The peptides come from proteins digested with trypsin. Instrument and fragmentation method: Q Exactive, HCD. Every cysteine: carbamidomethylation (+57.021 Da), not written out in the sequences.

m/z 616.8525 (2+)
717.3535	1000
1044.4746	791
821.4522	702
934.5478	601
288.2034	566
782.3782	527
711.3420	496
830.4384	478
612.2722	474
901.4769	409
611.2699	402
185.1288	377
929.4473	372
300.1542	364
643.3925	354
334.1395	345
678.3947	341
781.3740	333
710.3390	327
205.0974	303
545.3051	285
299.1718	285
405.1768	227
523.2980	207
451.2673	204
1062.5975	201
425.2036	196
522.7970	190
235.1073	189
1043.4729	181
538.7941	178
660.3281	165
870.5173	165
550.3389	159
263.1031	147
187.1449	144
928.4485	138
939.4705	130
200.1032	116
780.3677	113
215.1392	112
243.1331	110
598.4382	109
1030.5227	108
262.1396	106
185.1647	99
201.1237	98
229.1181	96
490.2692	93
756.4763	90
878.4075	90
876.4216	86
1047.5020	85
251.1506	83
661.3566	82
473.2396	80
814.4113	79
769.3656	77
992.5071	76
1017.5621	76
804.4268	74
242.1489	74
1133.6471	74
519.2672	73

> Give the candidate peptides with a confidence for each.
1) VAQLE(+14.02)QVYIR: 90%

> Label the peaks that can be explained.
y2 288.2034, b3 299.1718, y3 451.2673, y8-H2O++ 522.7970, y8-H2O++ M+1 523.2980, y4 550.3389, y5 678.3947, y6-NH3 804.4268, y6 821.4522, y8 1062.5975